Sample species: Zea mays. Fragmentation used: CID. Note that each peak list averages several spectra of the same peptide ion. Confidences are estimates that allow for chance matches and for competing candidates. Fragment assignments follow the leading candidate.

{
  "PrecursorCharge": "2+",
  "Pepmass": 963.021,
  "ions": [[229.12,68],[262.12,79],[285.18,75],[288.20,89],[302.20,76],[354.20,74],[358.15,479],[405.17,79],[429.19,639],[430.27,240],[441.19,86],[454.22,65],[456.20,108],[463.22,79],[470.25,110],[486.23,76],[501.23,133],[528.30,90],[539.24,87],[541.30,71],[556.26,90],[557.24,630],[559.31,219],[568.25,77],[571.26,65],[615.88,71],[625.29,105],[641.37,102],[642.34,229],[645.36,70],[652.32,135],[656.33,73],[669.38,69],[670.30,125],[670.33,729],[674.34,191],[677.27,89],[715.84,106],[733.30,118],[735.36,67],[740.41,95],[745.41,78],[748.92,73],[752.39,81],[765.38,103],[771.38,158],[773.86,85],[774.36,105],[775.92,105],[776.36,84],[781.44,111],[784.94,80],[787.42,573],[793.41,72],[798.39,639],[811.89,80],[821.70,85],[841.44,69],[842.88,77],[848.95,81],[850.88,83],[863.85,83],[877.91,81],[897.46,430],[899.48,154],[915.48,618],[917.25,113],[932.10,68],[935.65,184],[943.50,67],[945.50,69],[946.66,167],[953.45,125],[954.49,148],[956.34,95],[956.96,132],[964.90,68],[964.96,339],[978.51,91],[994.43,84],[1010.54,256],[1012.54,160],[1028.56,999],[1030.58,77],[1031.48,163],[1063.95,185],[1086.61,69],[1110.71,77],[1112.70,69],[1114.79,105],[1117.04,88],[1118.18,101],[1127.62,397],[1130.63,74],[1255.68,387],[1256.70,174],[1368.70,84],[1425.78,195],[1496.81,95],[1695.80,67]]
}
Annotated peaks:
288.20  y2+ +LR
430.27  y4+ +AA
559.31  y5+ +E
674.34  y6+ +D
787.42  y7+ +I
915.48  y8+ +Q
1028.56  y9+ +I
1127.62  y10+ +V
1255.68  y11+ +Q
1425.78  y13+ +GI
1496.81  y14+ +A
748.92  y14++
848.95  y16++ +EA
229.12  b2+ +DL
358.15  b3+ +E
429.19  b4+ +A
557.24  b6+ +AG
670.33  b7+ +I
798.39  b8+ +Q
897.46  b9+ +V
1010.54  b10+ +I
541.30  y5-H2O+
656.33  y6-H2O+
740.41  y14-NH3++
775.92  y15-NH3++
539.24  b6-H2O+
652.32  b7-H2O+
642.34  a7+
954.49  parent-NH3++
470.25  int(IQID)
1256.70  y11+ isotope
Likeliest peptide: DLEAAGIQVIQIDEAALR
ID confidence: 99%
Other candidates: nothing close
Modified residues: none; Monoisotopic mass: 1924.0266 Da; Cleavages seen: 14 of 17